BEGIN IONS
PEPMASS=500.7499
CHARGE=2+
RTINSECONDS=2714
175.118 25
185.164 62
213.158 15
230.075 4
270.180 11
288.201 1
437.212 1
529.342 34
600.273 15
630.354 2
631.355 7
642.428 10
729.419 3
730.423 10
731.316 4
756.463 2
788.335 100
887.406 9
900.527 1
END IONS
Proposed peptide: LVGMYDFR
Confidence: near certain
Formula: C46H69N11O12S
Monoisotopic mass: 999.4848 Da
Bond coverage: 6 of 7
Stretches of unproven order: D6-F7
Assigned peaks: y1 175.118, a2 185.164, b2 213.158, b3 270.180, y3 437.212, y4 600.273, y5 731.316, y6 788.335, y7 887.406

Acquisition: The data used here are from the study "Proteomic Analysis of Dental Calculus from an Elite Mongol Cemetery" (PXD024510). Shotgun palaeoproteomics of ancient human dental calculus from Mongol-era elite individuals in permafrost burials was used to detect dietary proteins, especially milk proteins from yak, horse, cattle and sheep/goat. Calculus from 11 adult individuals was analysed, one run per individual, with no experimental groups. Sample conditions: organism: Homo sapiens; material: dental calculus (archaeological); extract: SP3 protein extraction, trypsin digest. Digestion enzyme: trypsin.